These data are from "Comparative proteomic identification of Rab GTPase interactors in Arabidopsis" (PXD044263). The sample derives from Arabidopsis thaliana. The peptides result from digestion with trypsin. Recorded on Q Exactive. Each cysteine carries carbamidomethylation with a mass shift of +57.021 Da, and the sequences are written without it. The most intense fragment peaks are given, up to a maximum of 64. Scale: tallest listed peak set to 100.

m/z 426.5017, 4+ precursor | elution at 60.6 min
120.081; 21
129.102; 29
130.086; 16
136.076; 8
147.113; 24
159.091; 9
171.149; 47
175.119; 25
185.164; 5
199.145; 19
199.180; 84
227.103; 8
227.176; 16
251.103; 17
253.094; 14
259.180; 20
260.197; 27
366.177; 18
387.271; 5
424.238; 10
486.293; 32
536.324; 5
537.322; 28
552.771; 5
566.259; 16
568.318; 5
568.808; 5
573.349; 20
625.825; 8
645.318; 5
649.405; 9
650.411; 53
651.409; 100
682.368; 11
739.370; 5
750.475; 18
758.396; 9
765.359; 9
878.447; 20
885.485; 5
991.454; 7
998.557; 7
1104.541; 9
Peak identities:
147.11,y1 +K
260.20,y2 +L
486.29,y4 +PE
885.49,y7 +QRD
998.56,y8 +I
568.32,y9^2 +H
625.83,y10^2 +D
682.37,y11^2 +L
227.18,b2 +LL
129.10,y1-H2O
130.09,y1-NH3
199.18,a2
366.18,internal-LDH
Best match: LLILDHIQRDPELK (confidence 99%)
Bonds covered: 9 of 13
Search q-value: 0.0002
Neutral mass: 1701.978 Da
Order not fixed by the main ion series: Q8-D10, P11-E12